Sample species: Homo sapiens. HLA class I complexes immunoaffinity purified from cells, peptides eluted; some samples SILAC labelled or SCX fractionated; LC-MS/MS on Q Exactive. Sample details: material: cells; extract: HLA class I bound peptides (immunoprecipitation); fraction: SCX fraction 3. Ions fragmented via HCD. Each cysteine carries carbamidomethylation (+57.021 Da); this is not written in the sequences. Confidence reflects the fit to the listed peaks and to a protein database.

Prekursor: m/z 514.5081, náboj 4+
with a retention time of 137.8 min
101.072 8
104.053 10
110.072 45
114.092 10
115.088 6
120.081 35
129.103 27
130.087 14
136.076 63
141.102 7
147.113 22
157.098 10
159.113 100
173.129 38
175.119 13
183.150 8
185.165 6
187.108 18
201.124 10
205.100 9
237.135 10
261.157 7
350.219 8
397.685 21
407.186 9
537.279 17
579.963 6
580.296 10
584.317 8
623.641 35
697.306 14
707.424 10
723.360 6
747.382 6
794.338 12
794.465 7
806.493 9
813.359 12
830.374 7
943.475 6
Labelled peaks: y1 at 147.113, y3 at 261.157, y7 at 813.359, y7++ at 407.186, y15+++ at 579.963, y16+++ at 623.641, b2 at 187.108, y1-H2O at 129.103, y1-NH3 at 130.087, a2 at 159.113, Imm-M at 104.053, Imm-H at 110.072, Imm-Y at 136.076, y15+++ isotope at 580.296
Sequence: SVMLDRAENLLHDHYGGK
Probability: 0.90
Runners-up: none
Modifications: none | Calculated mass: 2054.0004 Da | Bond coverage: 5 of 17 | Protein match: GDP-fucose protein O-fucosyltransferase 2 (POFUT2, Q9Y2G5) | Position in protein: 214-231 | Protein's organism: Homo sapiens | Stretches of unproven order: S1-V2, L4-L11, H12-Y15